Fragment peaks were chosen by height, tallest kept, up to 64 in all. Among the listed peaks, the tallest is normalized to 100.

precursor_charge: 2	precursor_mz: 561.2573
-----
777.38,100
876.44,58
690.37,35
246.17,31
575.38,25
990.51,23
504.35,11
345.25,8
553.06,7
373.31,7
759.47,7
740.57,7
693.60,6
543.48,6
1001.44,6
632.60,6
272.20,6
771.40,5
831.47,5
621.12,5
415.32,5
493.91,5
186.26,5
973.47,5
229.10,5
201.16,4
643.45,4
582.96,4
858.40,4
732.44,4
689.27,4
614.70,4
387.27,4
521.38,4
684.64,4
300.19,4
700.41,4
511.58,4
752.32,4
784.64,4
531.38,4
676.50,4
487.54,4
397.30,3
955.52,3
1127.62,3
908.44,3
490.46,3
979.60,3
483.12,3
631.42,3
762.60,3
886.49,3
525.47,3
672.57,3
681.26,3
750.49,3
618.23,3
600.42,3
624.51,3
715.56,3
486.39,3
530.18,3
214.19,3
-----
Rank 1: MNVSDAMTPR - 99%
Mods: none | Formula: C44H76N14O16S2 | Precursor mass error: -0.4 ppm | Backbone bonds with an ion: 8 of 9 | Precursor neutral mass: 1120.500 Da | Order taken from the database: P9-R10
Fragment assignments:
272.20: y2
373.31: y3
504.35: y4
575.38: y5
690.37: y6
777.38: y7
876.44: y8
990.51: y9
246.17: b2
345.25: b3
618.23: b6
486.39: y4-H2O
759.47: y7-H2O
858.40: y8-H2O
973.47: y9-NH3
229.10: b2-NH3
415.32: b4-NH3
530.18: b5-NH3

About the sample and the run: Sample conditions: run type: fraction series; organism: Candidatus Nanohaloarchaeum antarcticus with Halorubrum lacusprofundi (enrichment co-culture); material: cells (whole cell protein extract); extract: SDS-PAGE gel slice, in-gel trypsin digest; fraction: gel slice below 52 kDa. The digest was prepared with trypsin. Source instrument: Orbitrap Fusion Lumos. Fragments were measured at unit resolution, so match them within 0.5 m/z.